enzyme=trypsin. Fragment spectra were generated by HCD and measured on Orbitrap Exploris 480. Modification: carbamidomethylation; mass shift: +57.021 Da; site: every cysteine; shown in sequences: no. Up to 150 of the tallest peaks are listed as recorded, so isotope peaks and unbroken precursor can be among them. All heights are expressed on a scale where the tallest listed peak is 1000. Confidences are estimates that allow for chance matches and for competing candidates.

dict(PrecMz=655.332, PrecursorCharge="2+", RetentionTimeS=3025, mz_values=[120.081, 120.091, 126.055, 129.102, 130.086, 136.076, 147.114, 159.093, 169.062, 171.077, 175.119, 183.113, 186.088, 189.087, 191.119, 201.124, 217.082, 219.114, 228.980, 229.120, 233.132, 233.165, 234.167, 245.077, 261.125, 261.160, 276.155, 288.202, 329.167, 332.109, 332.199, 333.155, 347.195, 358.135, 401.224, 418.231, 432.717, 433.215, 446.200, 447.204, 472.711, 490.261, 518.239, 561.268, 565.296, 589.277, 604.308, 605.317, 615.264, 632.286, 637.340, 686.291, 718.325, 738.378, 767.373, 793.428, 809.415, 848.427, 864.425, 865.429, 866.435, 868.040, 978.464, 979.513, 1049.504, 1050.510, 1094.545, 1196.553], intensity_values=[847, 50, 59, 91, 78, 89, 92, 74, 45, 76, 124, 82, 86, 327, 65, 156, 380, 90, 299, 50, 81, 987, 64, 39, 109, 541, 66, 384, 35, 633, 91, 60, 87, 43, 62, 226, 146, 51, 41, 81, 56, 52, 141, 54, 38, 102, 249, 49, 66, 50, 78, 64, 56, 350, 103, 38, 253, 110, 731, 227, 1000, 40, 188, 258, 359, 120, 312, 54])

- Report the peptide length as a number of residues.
  11 residues.

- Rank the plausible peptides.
  1. LFANPYWAAEK [99%]

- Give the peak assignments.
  [(233.165, "a(2)"), (120.081, "immonium F"), (864.425, "y(7)"), (261.160, "b(2)"), (1049.504, "y(9)"), (604.308, "y(5)"), (865.429, "y(7) isotope"), (418.231, "y(4)"), (978.464, "y(8)"), (432.717, "y(7)++"), (518.239, "int(PYWA)"), (1050.510, "y(9) isotope"), (261.125, "int(PY)"), (767.373, "y(6)"), (589.277, "int(PYWAA)"), (147.114, "y(1)"), (129.102, "y(1)-H2O"), (332.199, "b(3)"), (219.114, "int(FA)"), (136.076, "immonium Y"), (347.195, "y(3)"), (186.088, "int(AN)"), (447.204, "int(PYW)"), (130.086, "y(1)-NH3"), (159.093, "immonium W"), (276.155, "y(2)"), (191.119, "int(FA-CO)"), (234.167, "a(2) isotope"), (333.155, "int(FAN)"), (718.325, "int(PYWAAE)"), (433.215, "y(7)++ isotope"), (605.317, "y(5) isotope")]

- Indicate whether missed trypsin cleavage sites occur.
  No missed cleavages.

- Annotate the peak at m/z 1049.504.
  The ion y(9) accounts for m/z 1049.504: the last 9 residues (ANPYWAAEK), charge 1+.

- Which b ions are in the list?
  b2 and b3.

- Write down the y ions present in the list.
  y1, y2, y3, y4, y5, y6, y7, y8 and y9.